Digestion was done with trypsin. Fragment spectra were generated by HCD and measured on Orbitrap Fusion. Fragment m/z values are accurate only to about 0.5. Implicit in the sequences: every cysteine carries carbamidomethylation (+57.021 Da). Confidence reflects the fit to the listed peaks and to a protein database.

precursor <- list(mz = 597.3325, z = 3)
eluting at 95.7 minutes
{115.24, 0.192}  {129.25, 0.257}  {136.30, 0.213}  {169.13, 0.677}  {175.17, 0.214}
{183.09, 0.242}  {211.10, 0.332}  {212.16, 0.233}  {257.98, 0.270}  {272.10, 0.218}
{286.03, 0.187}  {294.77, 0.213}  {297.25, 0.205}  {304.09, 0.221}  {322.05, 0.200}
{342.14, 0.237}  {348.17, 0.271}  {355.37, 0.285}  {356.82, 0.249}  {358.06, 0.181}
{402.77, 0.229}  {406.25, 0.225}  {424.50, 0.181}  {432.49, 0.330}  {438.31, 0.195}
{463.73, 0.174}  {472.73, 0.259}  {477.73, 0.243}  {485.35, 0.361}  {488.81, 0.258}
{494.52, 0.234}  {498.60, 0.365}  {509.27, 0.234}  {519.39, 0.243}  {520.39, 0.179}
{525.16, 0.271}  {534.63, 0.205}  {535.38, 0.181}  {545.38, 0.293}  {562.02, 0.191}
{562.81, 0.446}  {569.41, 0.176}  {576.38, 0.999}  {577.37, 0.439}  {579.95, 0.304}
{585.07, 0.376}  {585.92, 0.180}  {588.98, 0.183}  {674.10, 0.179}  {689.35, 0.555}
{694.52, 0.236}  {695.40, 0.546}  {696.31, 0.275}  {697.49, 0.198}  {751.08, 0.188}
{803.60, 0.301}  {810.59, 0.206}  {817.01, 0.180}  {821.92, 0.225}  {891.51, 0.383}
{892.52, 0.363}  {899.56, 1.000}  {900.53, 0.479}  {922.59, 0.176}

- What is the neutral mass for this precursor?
  Multiplying (m/z − 1.00728) by 3 gives a neutral mass of 1788.976 Da.

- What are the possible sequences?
  - GPGLLPCPVPLIGLACR	0.98

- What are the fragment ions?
  175.17 → y(1)
297.25 → a(4)
406.25 → y(3)
438.31 → b(5)
519.39 → y(4)
576.38 → y(5)
577.37 → y(5) isotope
689.35 → y(6)
695.40 → b(7)
696.31 → b(7) isotope
891.51 → b(9)
899.56 → y(8)
900.53 → y(8) isotope